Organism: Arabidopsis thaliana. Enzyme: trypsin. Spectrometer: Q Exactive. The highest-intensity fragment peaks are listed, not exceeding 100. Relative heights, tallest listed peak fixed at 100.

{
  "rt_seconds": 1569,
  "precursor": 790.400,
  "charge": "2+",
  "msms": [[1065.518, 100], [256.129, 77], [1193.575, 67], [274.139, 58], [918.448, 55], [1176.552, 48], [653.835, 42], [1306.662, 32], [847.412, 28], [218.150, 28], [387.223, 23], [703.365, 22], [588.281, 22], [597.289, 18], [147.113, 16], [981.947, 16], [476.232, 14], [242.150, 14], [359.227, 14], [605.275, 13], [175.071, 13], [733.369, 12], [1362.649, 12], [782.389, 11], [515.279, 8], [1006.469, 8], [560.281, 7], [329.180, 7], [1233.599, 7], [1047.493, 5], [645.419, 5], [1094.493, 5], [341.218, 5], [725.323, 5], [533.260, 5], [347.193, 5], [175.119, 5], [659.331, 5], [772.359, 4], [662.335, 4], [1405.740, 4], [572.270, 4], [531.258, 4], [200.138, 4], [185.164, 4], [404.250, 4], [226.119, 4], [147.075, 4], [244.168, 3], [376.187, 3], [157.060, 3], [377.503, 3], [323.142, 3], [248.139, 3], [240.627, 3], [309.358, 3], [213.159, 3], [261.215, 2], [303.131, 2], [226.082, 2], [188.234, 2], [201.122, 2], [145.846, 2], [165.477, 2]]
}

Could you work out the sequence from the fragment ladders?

The neutral mass is 1578.785 Da for the 2+ precursor at m/z 790.400.

The y series goes from the C-terminus, and its starting value is water plus a proton (19.018):
y1 147.113: +128.095 = K
y2 218.150: +71.037 = A
y3 347.193: +129.043 = E
y4 476.232: +129.039 = E
y5 605.275: +129.043 = E
y6 733.369: +128.094 = K
y7 847.412: +114.043 = N
y8 918.448: +71.036 = A
y9 1065.518: +147.070 = F
y10 1193.575: +128.057 = Q
y11 1306.662: +113.087 = L/I
y12 1405.740: +99.078 = V
Interval from the last y ion to the full peptide (MH+): 174.05 = perhaps A + C, or S + S (order unknown)

Reading from the N-terminal end, the b series starts at a proton (1.007):
b2 175.071: +174.064 = perhaps A + C, or S + S (order unknown)
b3 274.139: +99.068 = V
b4 387.223: +113.084 = L/I
b5 515.279: +128.056 = Q
b(n) 1233.599: +718.320 = a gap, left open
b(n) 1362.649: +129.050 = E
From: last b ion; to: whole peptide (MH+ - H2O); difference: 199.13 = perhaps A + K (order unknown)

Partial sequence: [gap 174.064]VLQFANKEEEAK. L is written for L/I.

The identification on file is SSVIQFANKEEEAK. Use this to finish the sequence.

SS accounts for the 174.064 gap (calc. 174.064).
Peptide mass: 1578.789 Da (calculated).

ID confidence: 99%
Peak labels: a2 = 147.075 | y1 = 147.113 | b2-H2O = 157.060 | b2 = 175.071 | VI-CO internal = 185.164 | y2-H2O = 200.138 | y2-NH3 = 201.122 | VI internal = 213.159 | y2 = 218.150 | IQ internal = 242.150 | b3-H2O = 256.129 | b3 = 274.139 | y3-H2O = 329.180 | VIQ internal = 341.218 | y3 = 347.193 | a4 = 359.227 | b4 = 387.223 | y4 = 476.232 | b5 = 515.279 | y9++ = 533.260 | y10-H2O++ = 588.281 | y10++ = 597.289 | y5 = 605.275 | y11++ = 653.835 | y12++ = 703.365 | y6 = 733.369 | y7 = 847.412 | y8 = 918.448 | y9-H2O = 1047.493 | y9 = 1065.518 | y10-NH3 = 1176.552 | y10 = 1193.575 | b11 = 1233.599 | y11 = 1306.662 | b12 = 1362.649 | y12 = 1405.740